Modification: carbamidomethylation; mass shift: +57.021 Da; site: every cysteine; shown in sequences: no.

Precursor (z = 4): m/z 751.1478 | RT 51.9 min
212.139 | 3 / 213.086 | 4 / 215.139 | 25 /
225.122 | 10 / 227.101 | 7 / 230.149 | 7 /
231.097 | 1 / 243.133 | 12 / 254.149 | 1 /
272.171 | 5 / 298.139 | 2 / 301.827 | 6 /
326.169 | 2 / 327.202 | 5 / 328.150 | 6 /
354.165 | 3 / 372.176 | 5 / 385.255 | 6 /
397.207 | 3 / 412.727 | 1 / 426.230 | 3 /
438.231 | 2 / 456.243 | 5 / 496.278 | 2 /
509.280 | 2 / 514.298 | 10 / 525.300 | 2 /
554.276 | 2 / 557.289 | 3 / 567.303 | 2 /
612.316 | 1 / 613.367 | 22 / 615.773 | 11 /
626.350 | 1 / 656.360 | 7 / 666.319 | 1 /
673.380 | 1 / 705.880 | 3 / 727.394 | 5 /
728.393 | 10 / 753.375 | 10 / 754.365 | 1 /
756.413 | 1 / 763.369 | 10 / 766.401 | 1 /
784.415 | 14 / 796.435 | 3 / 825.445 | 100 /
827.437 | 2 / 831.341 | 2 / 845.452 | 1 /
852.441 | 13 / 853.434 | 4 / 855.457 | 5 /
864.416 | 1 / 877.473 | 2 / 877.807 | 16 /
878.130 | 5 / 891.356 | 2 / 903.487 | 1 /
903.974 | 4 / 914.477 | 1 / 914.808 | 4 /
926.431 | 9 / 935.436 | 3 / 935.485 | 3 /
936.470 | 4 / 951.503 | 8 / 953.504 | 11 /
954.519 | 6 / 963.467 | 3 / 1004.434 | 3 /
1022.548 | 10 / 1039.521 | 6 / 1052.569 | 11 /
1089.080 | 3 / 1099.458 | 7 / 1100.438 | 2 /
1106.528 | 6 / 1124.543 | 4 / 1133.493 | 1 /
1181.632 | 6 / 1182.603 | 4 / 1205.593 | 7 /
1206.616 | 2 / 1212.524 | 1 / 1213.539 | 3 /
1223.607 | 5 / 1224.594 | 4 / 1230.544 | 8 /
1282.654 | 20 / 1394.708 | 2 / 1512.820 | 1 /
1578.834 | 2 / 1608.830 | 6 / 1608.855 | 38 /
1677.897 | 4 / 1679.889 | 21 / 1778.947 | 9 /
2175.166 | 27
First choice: ELEPETKPAEVVAPTKTEVQPDVELPR (99%)
Modifications: none | Elemental formula: C132H217N33O46 | Monoisotopic mass: 3000.5655 Da | Precursor error: -1.1 ppm | Intensity explained: 64% | Cleavages seen: 18 of 26 | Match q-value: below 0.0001 | Protein match: Involucrin repeat protein (SMACR_04816, A0A8S8ZXQ8) | Observed mass: 3000.562 Da | Residues whose order the peaks leave open: E1-L2, P4-K7, P8-E10, T17-E18, P26-R27
Peaks accounted for: 825.445 = y7+ | 1608.855 = y14+ | 2175.166 = y20+ | 215.139 = a2+ | 613.367 = y5+ | 1679.889 = y15+ | 1282.654 = y11+ | 243.133 = b2+ | 953.504 = y8+ | 1052.569 = y9+ | 225.122 = b2-H2O+ | 514.298 = y4+ | 728.393 = y6+ | 1778.947 = y16+ | 227.101 = int EP | 230.149 = int TK | 656.360 = int PTKTEV | 1205.593 = b11-H2O+ | 1106.528 = b10-H2O+ | 385.255 = y3+ | 328.150 = int PET | 272.171 = y2+ | 327.202 = int TKP | 372.176 = b3+ | 456.243 = int PETK | 1223.607 = b11+ | 936.470 = y8-NH3+ | 1124.543 = b10+ | 213.086 = int PD | 354.165 = b3-H2O+ | 397.207 = int PAEV | 212.139 = int TK-H2O | 557.289 = int PTKTE | 935.485 = y8-H2O+ | 1089.080 = b20++ | 705.880 = y12++ | 298.139 = int PAE | 877.473 = y24+++ | 496.278 = int PAEVV | 756.413 = y13++ | 612.316 = b11++ | 231.097 = int ET

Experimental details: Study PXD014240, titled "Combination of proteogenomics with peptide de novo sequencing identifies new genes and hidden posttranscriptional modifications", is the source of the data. The sample material stems from Sordaria macrospora. Experimental condition: strain: R19027 (wild type); genotype: wild type; genome: PRJNA391581; material: mycelium; time: 7 days; medium: BMM liquid medium; method: trypsin digestion, pH 8. Protease: trypsin.